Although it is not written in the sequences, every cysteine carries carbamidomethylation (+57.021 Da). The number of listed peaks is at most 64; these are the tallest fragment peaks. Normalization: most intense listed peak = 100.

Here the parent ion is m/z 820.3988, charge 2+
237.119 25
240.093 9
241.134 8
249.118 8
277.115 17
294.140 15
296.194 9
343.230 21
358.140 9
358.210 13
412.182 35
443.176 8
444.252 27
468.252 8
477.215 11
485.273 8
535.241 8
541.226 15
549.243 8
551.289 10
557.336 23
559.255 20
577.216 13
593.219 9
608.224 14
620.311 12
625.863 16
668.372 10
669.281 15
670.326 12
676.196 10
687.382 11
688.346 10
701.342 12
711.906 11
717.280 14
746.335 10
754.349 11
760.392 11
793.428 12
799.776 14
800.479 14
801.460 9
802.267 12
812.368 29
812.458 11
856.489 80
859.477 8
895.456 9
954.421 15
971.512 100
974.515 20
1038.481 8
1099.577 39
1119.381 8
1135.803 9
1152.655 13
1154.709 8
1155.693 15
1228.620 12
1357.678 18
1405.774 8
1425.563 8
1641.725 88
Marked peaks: 444.252 y(4)+, 557.336 y(5)+, 856.489 y(8)+, 971.512 y(9)+, 1099.577 y(10)+, 1228.620 y(11)+, 688.346 y(12)++, 412.182 b(3)+, 541.226 b(4)+, 669.281 b(5)+, 954.421 b(8)+, 668.372 y(6)-H2O+, 1357.678 y(12)-H2O+, 237.119 a(2)+
Peptide matches:
* TYFEQN[+0.9840]GLELPTAR, probability 0.99
Modifications: deamidation on N6
Precursor mass error: -3.6 ppm
Share of listed intensity explained: 39%
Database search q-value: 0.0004
Organism: Mus musculus
Neutral mass: 1638.783 Da

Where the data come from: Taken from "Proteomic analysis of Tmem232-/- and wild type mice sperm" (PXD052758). The sample was prepared from Mus musculus. Sample conditions: material: sperm from caudal epididymis; time: 8 weeks old; multiplexed genotypes: Tmem232 knockout and wild type. The proteins were cleaved with trypsin. Measurements were performed with timsTOF Pro as the instrument. Charge deconvolution was applied to those fragments whose charge was readable.